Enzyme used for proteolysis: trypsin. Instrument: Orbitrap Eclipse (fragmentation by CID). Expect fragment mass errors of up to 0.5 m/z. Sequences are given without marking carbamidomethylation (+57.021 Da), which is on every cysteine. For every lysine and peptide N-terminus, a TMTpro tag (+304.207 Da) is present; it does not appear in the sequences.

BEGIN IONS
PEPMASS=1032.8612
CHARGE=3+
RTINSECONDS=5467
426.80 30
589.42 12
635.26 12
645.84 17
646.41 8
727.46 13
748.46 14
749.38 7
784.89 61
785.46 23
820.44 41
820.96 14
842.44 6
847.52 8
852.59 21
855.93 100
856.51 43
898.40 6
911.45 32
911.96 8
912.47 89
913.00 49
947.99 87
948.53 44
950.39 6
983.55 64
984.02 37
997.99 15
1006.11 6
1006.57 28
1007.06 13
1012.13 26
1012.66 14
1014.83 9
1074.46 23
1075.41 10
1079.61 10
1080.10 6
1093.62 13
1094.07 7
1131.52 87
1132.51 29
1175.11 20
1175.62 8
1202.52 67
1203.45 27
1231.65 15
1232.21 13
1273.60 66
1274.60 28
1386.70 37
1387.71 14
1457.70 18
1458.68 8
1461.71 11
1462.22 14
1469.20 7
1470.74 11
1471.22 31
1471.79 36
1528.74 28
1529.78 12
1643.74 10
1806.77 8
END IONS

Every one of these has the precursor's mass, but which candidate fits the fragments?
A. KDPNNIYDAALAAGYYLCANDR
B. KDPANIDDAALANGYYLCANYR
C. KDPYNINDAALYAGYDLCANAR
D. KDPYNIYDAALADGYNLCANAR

KDPNNIYDAALAAGYYLCANDR, listed as A. Totals of matched b and y ions: 28 for A, 4 for B, 14 for C and 4 for D.

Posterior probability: 99%
Interpreted peaks:
m/z 855.93: b_10++
m/z 912.47: b_11++
m/z 947.99: b_12++
m/z 1131.52: y_9+
m/z 1202.52: y_10+
m/z 1273.60: y_11+
m/z 983.55: b_13++
m/z 784.89: b_8++
m/z 820.44: b_9++
m/z 1386.70: y_12+
m/z 911.45: y_7+
m/z 426.80: b_2++
m/z 1132.51: y_9+ isotope
m/z 1274.60: y_11+ isotope
m/z 1528.74: y_14+
m/z 1203.45: y_10+ isotope
m/z 1012.13: b_14++
m/z 1074.46: y_8+
m/z 852.59: b_2+
m/z 1175.11: b_16++
m/z 1457.70: y_13+
m/z 645.84: b_6++
m/z 1231.65: b_17++
m/z 1462.22: b_21++
m/z 1387.71: y_12+ isotope
m/z 748.46: y_6+
m/z 1093.62: b_15++
m/z 727.46: b_7++
m/z 1529.78: y_14+ isotope
m/z 635.26: y_5+
m/z 589.42: b_5++
m/z 1643.74: y_15+
m/z 1075.41: y_8+ isotope
m/z 1806.77: y_16+
m/z 1458.68: y_13+ isotope
m/z 749.38: y_6+ isotope